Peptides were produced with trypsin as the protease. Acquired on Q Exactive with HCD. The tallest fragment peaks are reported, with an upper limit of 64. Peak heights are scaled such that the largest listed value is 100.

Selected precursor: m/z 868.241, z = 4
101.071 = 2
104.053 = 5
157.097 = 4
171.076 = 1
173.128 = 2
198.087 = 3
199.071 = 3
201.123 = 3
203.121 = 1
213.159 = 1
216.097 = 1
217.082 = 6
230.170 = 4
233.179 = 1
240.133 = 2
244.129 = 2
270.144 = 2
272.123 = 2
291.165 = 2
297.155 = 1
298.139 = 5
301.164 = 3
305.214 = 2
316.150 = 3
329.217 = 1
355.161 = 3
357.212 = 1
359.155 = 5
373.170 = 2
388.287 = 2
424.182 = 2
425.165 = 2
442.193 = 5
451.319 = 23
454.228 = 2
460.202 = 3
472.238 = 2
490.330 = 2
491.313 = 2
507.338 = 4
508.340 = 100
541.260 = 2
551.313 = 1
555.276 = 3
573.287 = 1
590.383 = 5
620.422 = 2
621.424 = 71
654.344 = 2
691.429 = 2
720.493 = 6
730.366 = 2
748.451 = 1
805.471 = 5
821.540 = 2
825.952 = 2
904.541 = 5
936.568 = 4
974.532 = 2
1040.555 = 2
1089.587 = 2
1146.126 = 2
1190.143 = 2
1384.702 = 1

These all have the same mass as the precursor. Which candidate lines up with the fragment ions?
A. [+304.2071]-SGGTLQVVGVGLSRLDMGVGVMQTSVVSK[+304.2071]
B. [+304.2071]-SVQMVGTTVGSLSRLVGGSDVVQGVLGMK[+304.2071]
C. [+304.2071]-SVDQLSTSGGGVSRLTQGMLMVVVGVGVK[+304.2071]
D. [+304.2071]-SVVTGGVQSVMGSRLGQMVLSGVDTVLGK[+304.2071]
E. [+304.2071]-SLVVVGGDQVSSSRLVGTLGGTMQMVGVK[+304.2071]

D, which is [+304.2071]-SVVTGGVQSVMGSRLGQMVLSGVDTVLGK[+304.2071].

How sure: very strong, 99%
Assigned peaks: 101.071: imm. Q | 104.053: imm. M | 157.097: internal GV | 173.128: internal VT-CO | 198.087: internal QS-H2O | 199.071: internal DT-H2O | 201.123: internal VT | 213.159: internal VL | 216.097: internal QS | 217.082: internal DT | 244.129: internal SGV | 272.123: internal GVD | 298.139: internal VDT-H2O | 301.164: internal GSR | 305.214: whole tag | 316.150: internal VDT | 357.212: internal VVTG | 359.155: internal SGVD | 373.170: internal GVDT | 451.319: y1 | 490.330: y2-H2O | 491.313: b2 | 508.340: y2 | 590.383: b3 | 621.424: y3 | 691.429: b4 | 720.493: y4 | 748.451: b5 | 805.471: b6 | 821.540: y5 | 904.541: b7 | 936.568: y6 | 974.532: b17^2+ | 1089.587: b19^2+ | 1146.126: b20^2+